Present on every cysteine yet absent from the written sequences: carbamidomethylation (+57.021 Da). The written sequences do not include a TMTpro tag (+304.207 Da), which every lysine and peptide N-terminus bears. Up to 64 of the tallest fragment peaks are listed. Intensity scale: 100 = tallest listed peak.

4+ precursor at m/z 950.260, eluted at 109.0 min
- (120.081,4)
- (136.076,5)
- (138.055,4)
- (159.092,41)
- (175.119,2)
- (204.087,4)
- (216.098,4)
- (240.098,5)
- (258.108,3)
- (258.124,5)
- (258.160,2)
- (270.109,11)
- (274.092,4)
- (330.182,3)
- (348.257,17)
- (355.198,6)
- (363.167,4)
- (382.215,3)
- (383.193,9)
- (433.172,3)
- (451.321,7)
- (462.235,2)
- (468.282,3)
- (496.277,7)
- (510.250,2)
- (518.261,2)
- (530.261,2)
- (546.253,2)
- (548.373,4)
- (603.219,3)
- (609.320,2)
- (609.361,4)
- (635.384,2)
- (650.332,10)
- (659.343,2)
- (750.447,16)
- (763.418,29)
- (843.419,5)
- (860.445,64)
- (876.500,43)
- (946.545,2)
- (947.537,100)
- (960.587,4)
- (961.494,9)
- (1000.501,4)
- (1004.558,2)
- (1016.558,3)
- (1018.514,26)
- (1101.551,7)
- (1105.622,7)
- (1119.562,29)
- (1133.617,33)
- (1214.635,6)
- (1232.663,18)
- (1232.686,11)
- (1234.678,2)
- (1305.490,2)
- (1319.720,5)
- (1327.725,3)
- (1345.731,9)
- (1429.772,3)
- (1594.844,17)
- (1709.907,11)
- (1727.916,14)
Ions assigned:
  175.119 y1
  510.250 y4
  609.320 y5
  860.445 y8
  961.494 y9
  1018.514 y10
  1119.562 y11
  1345.731 y13
  1727.916 y17
  650.332 b3
  763.418 b4
  876.500 b5
  947.537 b6
  1133.617 b7
  1232.686 b8
  1319.720 b9
  1594.844 b11
  843.419 y8-17
  1000.501 y10-18
  1101.551 y11-18
  1214.635 y12-18
  1327.725 y13-18
  1709.907 y17-18
  1429.772 b10-18
  1105.622 a7
  216.098 internal-SQ
  258.124 internal-AW
  270.109 internal-PGD
  363.167 internal-SQF
  383.193 internal-PGDI
  433.172 internal-YPGD
  462.235 internal-VSQF
  496.277 internal-PGDIL
  609.361 internal-PGDILL
  120.081 Imm-F
  136.076 Imm-Y
  159.092 Imm-W
Possible peptides: {"TEDLIAWVSQFVTLYPGDILLTGTPPGVGMFR": "99%"}
Modifications: only the fixed ones | Bonds covered: 17 of 31 | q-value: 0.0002 | From protein: Oxaloacetate tautomerase Fahd2a, mitochondrial (Fahd2a, B2RYW9) | Protein's organism: Rattus norvegicus

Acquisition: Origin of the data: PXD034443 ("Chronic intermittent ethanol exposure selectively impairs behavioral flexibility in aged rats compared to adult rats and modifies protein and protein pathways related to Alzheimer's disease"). The sample was prepared from Rattus norvegicus. Experimental condition: material: hippocampus; time: aged (70 weeks old at start); tmt mix: ethanol gavage and water gavage rats; fraction: 4. Digestion: trypsin. MS/MS acquired on Q Exactive HF.